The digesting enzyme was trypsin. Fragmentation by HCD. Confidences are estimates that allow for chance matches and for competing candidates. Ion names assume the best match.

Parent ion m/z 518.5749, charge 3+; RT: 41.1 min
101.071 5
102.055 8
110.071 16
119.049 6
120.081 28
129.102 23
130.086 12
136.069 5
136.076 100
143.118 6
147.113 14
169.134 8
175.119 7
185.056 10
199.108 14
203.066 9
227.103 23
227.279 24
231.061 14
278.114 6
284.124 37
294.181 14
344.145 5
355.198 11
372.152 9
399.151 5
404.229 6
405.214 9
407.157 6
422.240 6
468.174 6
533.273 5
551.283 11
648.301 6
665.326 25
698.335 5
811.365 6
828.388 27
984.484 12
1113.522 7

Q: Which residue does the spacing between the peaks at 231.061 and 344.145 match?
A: That is a gap of 113.084, so it matches leucine or isoleucine (L/I) (residue mass 113.084).

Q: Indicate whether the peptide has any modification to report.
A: No, nothing to report.

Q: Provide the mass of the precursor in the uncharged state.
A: 1552.703 Da, which is the difference m/z − 1.00728 multiplied by 3.

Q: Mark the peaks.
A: 147.11 -> y1 +K | 294.18 -> y2 +F | 422.24 -> y3 +Q | 551.28 -> y4 +E | 665.33 -> y5 +N | 828.39 -> y6 +Y | 984.48 -> y8 +GV | 1113.52 -> y9 +E | 231.06 -> b2 +DD | 344.15 -> b3 +L | 129.10 -> y1-18 | 130.09 -> y1-17 | 404.23 -> y3-18 | 405.21 -> y3-17 | 533.27 -> y4-18 | 648.30 -> y5-17 | 811.37 -> y6-17 | 203.07 -> a2 | 199.11 -> internal PE-28 | 227.10 -> internal PE | 278.11 -> internal YN | 284.12 -> internal PEG | 372.15 -> internal NEQ | 407.16 -> internal YNE | 101.07 -> Imm-Q | 102.06 -> Imm-E | 120.08 -> Imm-F | 136.08 -> Imm-Y

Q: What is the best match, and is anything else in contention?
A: DDLPEGVYNEQFK
Posterior probability: 99%

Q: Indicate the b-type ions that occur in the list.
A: b2 and b3.

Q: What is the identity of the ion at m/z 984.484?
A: The signal at m/z 984.484 corresponds to y8, namely the last 8 residues (GVYNEQFK), charge 1+.

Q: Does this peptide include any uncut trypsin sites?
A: Missed sites: 0.